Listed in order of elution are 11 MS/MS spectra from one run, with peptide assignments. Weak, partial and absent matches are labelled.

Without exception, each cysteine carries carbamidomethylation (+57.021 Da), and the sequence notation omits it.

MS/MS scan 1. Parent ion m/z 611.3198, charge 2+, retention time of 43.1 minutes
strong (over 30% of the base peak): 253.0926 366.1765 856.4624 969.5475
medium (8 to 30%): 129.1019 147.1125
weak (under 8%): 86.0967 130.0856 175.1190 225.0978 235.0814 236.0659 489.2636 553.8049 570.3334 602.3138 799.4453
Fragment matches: 175.12 is y1 +R; 570.33 is y5; 799.45 is y8 +GTA; 856.46 is y9 +G; 969.55 is y10 +I; 553.80 is y11++ +H; 253.09 is b2 +DH; 366.18 is b3 +I; 235.08 is b2-H2O; 225.10 is a2; 602.31 is prec-H2O++; 86.10 is immonium L/I
Proposed peptide: DHIGGTAPAQVR
Assignment confidence: 99%
Next best: none found
Calculated monoisotopic mass: 1220.6262 Da | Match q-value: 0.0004 | Source protein: Argininosuccinate lyase (argH, P59618) | Observed mass: 1220.625 Da

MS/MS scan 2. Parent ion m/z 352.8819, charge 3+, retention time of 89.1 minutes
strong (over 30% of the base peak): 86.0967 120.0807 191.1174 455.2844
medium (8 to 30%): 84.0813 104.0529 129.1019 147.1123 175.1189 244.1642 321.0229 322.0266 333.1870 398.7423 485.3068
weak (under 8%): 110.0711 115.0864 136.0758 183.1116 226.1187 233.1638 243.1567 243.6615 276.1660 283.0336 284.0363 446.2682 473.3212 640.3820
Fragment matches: 175.12 is y1 +R; 333.19 is y3 +SA; 446.27 is y4 +L; 640.38 is y6 +PP; 398.74 is y7++ +R; 455.28 is y8++ +L; 233.16 is a2; 86.10 is immonium L/I; 120.08 is immonium F
Proposed peptide: FLRPPLSAR
Assignment confidence: 99%
Next best: none found
Calculated monoisotopic mass: 1055.6240 Da | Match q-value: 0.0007 | Source protein: Toluene tolerance protein (PP_4937, Q88D90) | Observed mass: 1055.624 Da

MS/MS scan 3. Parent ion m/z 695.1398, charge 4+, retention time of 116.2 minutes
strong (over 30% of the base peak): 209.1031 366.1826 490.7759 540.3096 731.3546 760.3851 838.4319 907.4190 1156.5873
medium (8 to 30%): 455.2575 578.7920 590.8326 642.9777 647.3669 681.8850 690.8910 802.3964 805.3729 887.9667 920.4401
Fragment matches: 731.35 is y7; 366.18 is y7++; 802.40 is y8 +A; 1156.59 is y12; 578.79 is y12++; 209.10 is b2 +AH; 647.37 is b6; 455.26 is b8++ +YV; 490.78 is b9++ +A; 540.31 is b10++ +V; 590.83 is b11++ +T; 690.89 is b13++ +LS; 681.89 is b13-H2O++
Proposed peptide: AHKRPGYVAVTLSLKPTGVAPGDVTDK
Assignment confidence: 90%
Next best: none found
Calculated monoisotopic mass: 2776.5236 Da | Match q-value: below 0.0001 | Source protein: Sulphite reductase hemoprotein, beta subunit (cysI, Q88KB9) | Observed mass: 2776.530 Da

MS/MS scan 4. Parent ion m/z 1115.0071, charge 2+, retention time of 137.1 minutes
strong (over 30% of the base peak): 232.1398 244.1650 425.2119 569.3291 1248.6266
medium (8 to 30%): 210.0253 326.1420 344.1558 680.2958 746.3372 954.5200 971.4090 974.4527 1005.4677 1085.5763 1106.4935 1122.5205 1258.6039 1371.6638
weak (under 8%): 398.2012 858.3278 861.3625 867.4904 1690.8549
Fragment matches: 232.14 is y2 +GR; 746.34 is y7; 861.36 is y8 +D; 974.45 is y9 +L; 1258.60 is y12 +NAV; 1371.66 is y13 +L; 858.33 is b7; 971.41 is b8 +L; 1106.49 is prec-NH3++
Proposed peptide: TEMTEEHLNAVLDQEAADGR
Assignment confidence: 90%
Next best: none found
Calculated monoisotopic mass: 2228.0015 Da | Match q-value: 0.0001 | Source protein: 6,7-dihydropteridine reductase (nfnB, Q88K59) | Observed mass: 2228.000 Da

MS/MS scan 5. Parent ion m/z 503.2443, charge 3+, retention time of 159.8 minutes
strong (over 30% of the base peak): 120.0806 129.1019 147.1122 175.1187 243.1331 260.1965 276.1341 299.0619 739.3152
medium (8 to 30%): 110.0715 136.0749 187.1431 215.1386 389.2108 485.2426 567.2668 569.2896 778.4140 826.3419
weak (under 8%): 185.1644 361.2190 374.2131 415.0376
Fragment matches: 175.12 is y1 +R; 567.27 is y4 +NFM; 739.32 is y6 +GD; 826.34 is y7 +S; 569.29 is b5; 120.08 is immonium F
Proposed peptide: TPLEQLSGDNFMR
Assignment confidence: 65%
Next best: TPIEQLSGDNFMR, probability 25%
The I/L forms fit the peaks equally well.
Observed mass: 1506.711 Da

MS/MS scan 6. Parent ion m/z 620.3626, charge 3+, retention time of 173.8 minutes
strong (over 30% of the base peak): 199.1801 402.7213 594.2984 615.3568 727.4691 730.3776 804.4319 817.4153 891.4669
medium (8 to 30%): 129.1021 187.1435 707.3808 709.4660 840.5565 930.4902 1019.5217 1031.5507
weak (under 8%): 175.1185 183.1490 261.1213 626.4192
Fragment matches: 175.12 is y1 +R; 594.30 is y5; 707.38 is y6 +L; 804.43 is y7 +P; 402.72 is y7++; 891.47 is y8 +S; 1019.52 is y9 +Q; 626.42 is b6; 727.47 is b7 +T; 840.56 is b8 +I; 709.47 is b7-H2O
Proposed peptide: KIISLATIQSPLGSQFR
Assignment confidence: 99%
Next best: none found
Calculated monoisotopic mass: 1858.0676 Da | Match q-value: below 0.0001 | Source protein: Protein translocase subunit SecD (secD, Q88PL5) | Observed mass: 1858.066 Da
Apparently also in the isolation window: LINEPYVTISDNLNVR (3+, m/z 620.67): 615.36 is y5; 730.38 is b6; 817.42 is y7; 930.49 is b8; 1031.55 is y9

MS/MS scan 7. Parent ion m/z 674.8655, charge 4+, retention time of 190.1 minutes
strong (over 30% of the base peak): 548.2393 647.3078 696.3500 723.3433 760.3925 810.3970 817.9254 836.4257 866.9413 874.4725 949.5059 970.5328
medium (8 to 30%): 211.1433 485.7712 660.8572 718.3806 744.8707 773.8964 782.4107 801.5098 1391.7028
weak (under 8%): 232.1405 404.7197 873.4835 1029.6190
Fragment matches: 801.51 is y7; 1029.62 is y9 +DL; 660.86 is y11++ +YQ; 718.38 is y12++ +D; 782.41 is y13++ +Q; 817.93 is y14++ +A; 874.47 is y15++ +L; 723.34 is b7; 836.43 is b8 +I; 949.51 is b9 +L; 773.90 is y13-NH3++
Proposed peptide: VSGHLNDILLAQDYQDLTGQVIKR
Assignment confidence: 90%
Next best: none found
Calculated monoisotopic mass: 2695.4293 Da | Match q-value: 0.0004 | Source protein: Protein phosphatase CheZ (cheZ, Q88EW3) | Observed mass: 2695.433 Da

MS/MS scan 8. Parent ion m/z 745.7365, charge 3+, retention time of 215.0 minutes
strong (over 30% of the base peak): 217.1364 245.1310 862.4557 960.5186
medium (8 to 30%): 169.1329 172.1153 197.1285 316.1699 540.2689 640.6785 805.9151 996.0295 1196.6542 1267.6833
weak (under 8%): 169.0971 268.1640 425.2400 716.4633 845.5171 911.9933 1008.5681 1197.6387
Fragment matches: 716.46 is y7; 1008.57 is y9 +YE; 1196.65 is y11 +ST; 1267.68 is y12 +A; 805.92 is y15++ +DDI; 862.46 is y16++ +L; 911.99 is y17++ +V; 960.52 is y18++ +P; 640.68 is y18+++; 996.03 is y19++ +A; 245.13 is b2 +MI; 316.17 is b3 +A; 217.14 is a2; 169.10 is internal AP; 169.13 is internal PV-CO; 197.13 is internal PV; 268.16 is internal APV; 425.24 is internal PVLD; 540.27 is internal PVLDD
Proposed peptide: MIAPVLDDIASTYEGKLTVAK
Assignment confidence: 99%
Next best: none found
Calculated monoisotopic mass: 2234.1868 Da | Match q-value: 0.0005 | Source protein: Thioredoxin (trxA, Q88CG6) | Observed mass: 2234.188 Da

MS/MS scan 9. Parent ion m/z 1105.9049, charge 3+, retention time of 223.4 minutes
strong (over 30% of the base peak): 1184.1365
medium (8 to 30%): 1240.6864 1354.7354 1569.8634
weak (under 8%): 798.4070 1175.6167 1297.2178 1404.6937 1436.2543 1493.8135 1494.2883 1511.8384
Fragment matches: 1569.86 is y14; 1184.14 is y21++; 1240.69 is y22++ +I; 1297.22 is y23++ +L; 1354.74 is y24++ +D; 1436.25 is y25++ +Y; 1175.62 is y21-NH3++
Proposed peptide: AQMNYDLIPSVIYTHPEIAWVGKTEQALK
Assignment confidence: 60%
Next best: another sequence or form, probability 40%
Observed mass: 3314.693 Da

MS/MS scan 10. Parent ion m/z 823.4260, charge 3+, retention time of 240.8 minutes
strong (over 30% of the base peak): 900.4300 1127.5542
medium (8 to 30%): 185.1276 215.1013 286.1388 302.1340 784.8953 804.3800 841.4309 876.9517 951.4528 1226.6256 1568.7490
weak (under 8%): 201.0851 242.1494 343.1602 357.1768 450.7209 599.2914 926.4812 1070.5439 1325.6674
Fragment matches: 900.43 is y7; 450.72 is y7++; 1070.54 is y9 +GI; 1127.55 is y10 +G; 1226.63 is y11 +V; 784.90 is y15++; 841.43 is y16++ +I; 876.95 is y17++ +A; 926.48 is y18++ +V; 185.13 is b2 +AL; 599.29 is b6-H2O; 201.09 is internal EA; 215.10 is internal DV; 242.15 is internal AVA; 286.14 is internal ADV; 302.13 is internal TEA; 343.16 is internal GADV; 357.18 is internal IGAD
Proposed peptide: ALMTEAVAIGADVVGGIPHFENTR
Assignment confidence: 80%
Next best: ALMTEAVALGADVVGGIPHFENTR, probability 10%
The I/L forms fit the peaks equally well.
Observed mass: 2467.256 Da

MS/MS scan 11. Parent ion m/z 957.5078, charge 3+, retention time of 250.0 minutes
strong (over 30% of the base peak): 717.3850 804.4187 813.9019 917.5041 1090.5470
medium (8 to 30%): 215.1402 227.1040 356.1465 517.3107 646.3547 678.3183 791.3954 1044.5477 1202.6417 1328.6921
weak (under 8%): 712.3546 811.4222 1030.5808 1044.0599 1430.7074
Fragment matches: 517.31 is y5; 646.35 is y6 +E; 717.39 is y7 +A; 804.42 is y8 +S; 917.50 is y9 +I; 1030.58 is y10 +I; 1202.64 is y12 +GD; 1044.06 is y20++; 1328.69 is y25++; 215.14 is b2 +TL; 227.10 is internal PE; 356.15 is internal PEE
Proposed peptide: TLPEETLAAVKTWDLGDIISAEGTLAR
Assignment confidence: 90%
Next best: none found
Calculated monoisotopic mass: 2869.5073 Da | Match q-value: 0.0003 | Source protein: Lysine--tRNA ligase (lysS, Q88MS3) | Observed mass: 2869.502 Da

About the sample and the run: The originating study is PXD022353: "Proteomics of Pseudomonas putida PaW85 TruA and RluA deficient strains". The sample derives from Pseudomonas putida KT2440. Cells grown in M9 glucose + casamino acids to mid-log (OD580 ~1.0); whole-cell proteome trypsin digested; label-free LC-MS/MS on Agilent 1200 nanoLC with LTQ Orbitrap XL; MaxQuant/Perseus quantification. The sample: strain: PaW85 (KT2440 isogenic); material: whole cells; genotype: truA deletion; medium: M9 glucose + casamino acids; time: mid-log phase. Enzyme: trypsin. Instrument: LTQ Orbitrap XL.